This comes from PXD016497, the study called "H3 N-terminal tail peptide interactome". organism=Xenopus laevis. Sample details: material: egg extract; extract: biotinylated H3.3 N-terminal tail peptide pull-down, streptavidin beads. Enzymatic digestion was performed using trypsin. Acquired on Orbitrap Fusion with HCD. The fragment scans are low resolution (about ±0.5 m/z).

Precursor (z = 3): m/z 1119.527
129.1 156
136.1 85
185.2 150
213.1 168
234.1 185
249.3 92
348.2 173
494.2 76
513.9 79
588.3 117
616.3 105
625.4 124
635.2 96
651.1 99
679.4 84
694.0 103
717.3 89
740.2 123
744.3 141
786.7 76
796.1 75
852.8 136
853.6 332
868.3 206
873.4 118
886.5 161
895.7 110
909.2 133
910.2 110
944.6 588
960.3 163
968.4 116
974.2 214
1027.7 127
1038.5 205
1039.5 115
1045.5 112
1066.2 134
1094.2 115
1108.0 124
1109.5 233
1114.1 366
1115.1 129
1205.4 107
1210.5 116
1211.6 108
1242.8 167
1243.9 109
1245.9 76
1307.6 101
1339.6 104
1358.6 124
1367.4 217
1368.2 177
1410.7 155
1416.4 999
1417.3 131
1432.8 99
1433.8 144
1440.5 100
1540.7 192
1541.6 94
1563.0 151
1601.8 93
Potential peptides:
1. LYAMHQEGNKNVGFDIEAETAAVKDMMESK [99%]
Modified residues: none
Molecular formula: C143H226N38O49S3
Monoisotopic mass: 3355.5523 Da
Share of listed intensity explained: 37%
Backbone bonds with an ion: 17 of 29
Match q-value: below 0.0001
Measured neutral mass: 3355.559 Da
Explained peaks: 234.1: y2, 494.2: y4, 625.4: y5, 740.2: y6, 868.3: y7, 1038.5: y9, 1109.5: y10, 1210.5: y11, 1339.6: y12, 1410.7: y13, 1242.8: y23++, 1307.6: y24++, 960.3: y26+++, 1540.7: y28++, 348.2: b3, 616.3: b5, 744.3: b6, 873.4: b7, 852.8: b15++, 974.2: b17++, 129.1: y1-H2O, 513.9: b9-H2O++, 588.3: a5, 136.1: immonium Y, 1039.5: y9 13C, 1211.6: y11 13C